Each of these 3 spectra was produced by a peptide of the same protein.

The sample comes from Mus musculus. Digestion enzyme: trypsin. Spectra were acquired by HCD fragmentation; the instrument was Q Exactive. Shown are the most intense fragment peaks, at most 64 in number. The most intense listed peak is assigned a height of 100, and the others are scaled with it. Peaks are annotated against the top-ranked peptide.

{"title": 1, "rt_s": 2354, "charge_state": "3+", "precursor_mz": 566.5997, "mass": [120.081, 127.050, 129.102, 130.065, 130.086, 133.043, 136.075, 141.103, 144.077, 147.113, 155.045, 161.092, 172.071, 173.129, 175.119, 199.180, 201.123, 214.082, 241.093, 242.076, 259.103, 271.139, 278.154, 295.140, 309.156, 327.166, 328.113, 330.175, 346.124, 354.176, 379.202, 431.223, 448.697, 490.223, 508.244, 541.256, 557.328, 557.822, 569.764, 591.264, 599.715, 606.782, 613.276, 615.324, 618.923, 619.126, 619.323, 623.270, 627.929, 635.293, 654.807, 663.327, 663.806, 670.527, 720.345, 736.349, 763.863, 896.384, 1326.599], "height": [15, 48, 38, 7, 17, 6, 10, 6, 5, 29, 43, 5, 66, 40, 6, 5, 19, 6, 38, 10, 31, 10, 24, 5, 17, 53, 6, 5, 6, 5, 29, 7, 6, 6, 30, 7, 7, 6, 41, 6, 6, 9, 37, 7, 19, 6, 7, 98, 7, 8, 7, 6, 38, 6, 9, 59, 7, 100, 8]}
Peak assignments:
147.113	y1
278.154	y2
379.202	y3
508.244	y4
623.270	y5
736.349	y6
896.384	y7
448.697	y7++
569.764	y8++
613.276	y9++
1326.599	y10
663.806	y10++
720.345	y11++
763.863	y12++
172.071	b2
259.103	b3
129.102	y1-H2O
130.086	y1-NH3
654.807	y10-H2O++
155.045	b2-NH3
241.093	b3-H2O
242.076	b3-NH3
354.176	b4-H2O
144.077	a2
173.129	int SL-CO
201.123	int SL
328.113	int DET-H2O
330.175	int SK[GG]
346.124	int DET
431.223	int TSK[GG]
133.043	C(cam) immonium
Best candidate: GNSLTSK[GG]C[Carbamidomethyl]IDETMK (99%)

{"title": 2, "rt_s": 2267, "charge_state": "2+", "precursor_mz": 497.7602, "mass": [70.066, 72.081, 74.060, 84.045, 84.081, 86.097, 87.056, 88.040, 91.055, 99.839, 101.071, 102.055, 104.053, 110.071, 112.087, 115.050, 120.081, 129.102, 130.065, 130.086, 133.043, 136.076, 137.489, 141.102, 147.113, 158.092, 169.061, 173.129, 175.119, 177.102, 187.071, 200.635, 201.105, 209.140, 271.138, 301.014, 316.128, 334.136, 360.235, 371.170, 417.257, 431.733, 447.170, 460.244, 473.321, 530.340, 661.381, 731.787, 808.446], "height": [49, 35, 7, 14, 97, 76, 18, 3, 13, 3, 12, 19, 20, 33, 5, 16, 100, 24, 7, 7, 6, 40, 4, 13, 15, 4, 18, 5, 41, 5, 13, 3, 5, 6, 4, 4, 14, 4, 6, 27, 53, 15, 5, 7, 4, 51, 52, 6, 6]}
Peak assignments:
175.119	y1
417.257	y2
530.340	y3
661.381	y4
808.446	y5
187.071	b2
334.136	b3
158.092	y1-NH3
169.061	b2-H2O
316.128	b3-H2O
447.170	b4-H2O
102.055	a1
84.045	E-H2O immonium
86.097	L/I immonium
104.053	M immonium
112.087	R-NH3 immonium
120.081	F immonium
Best candidate: EGFMIK[GG]R (99%)

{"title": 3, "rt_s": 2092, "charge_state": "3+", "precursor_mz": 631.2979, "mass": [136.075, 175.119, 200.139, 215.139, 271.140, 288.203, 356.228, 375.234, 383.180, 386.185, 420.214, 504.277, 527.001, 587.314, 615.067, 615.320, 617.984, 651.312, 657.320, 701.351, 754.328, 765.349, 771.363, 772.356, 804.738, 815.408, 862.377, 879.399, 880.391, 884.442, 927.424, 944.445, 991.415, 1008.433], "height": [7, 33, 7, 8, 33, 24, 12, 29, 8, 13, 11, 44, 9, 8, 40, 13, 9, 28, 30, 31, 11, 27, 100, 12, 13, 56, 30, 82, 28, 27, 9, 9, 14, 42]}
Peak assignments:
175.119	y1
288.203	y2
375.234	y3
504.277	y4
651.312	y5
765.349	y6
383.180	y6++
879.399	y7
1008.433	y8
356.228	b2
657.320	b5
771.363	b6
386.185	b6++
884.442	b7
587.314	y5-CH4SO
862.377	y7-NH3
944.445	y8-CH4SO
991.415	y8-NH3
754.328	b6-NH3
Best candidate: LK[GG]DGENLENNM[Oxidation]ESLR (99%)

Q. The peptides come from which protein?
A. Ras GTPase-activating protein 3 (Rasa3, Q60790).

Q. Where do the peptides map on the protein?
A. GNSLTSKCIDETMK (372-385), LKDGENLENNMESLR (417-431), EGFMIKR (580-586).

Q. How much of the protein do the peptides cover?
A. covered=36; length=834 residues; coverage=4%